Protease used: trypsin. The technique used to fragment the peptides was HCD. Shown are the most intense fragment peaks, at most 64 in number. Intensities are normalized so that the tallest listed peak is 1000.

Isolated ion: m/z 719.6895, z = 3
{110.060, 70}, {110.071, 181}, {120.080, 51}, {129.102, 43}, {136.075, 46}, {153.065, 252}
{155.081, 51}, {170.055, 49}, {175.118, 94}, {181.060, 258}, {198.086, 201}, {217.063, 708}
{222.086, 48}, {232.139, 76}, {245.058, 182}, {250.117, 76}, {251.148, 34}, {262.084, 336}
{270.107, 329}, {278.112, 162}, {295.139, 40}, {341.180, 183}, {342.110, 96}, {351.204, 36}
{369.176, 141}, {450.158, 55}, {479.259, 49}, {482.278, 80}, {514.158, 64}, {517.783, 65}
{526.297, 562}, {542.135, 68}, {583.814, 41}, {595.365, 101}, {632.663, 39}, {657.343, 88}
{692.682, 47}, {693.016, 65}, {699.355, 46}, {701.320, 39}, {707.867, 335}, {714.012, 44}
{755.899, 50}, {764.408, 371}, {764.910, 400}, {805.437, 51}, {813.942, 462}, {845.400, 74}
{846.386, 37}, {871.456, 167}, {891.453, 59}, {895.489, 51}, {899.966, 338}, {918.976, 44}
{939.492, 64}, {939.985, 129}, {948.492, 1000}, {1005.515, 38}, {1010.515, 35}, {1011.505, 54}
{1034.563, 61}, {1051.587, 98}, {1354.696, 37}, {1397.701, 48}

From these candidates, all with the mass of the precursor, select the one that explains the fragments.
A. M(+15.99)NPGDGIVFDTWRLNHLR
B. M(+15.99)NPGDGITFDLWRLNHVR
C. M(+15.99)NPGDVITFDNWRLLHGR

C; M(+15.99)NPGDVITFDNWRLLHGR. Match counts for b and y ions: 7 for A, 7 for B and 16 for C.

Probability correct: 0.99
Identified fragments:
y1: 175.12
y2: 232.14
y4: 482.28
y5: 595.37
y8: 1051.59
y8(2+): 526.30
y9(2+): 583.81
y10(2+): 657.34
y11(2+): 707.87
y12(2+): 764.41
y13(2+): 813.94
y14(2+): 871.46
y15(2+): 899.97
y16(2+): 948.49
y16(3+): 632.66
y17(2+): 1005.52
b2: 262.08
y8-NH3: 1034.56
y8-NH3(2+): 517.78
y11-NH3: 1397.70
y11-NH3(2+): 699.36
y12-NH3(2+): 755.90
y13-NH3(2+): 805.44
y15-NH3(2+): 891.45
y16-H2O(2+): 939.49
y16-NH3(2+): 939.99
b2-CH4SO: 198.09
b2-NH3: 245.06
b3-CH4SO: 295.14
b3-NH3: 342.11
b5-NH3: 514.16
parent-NH3(3+): 714.01
PG internal: 155.08
LH internal: 251.15
PGD internal: 270.11
PGDV internal: 369.18
H immonium: 110.07
F immonium: 120.08
y12(2+) M+1: 764.91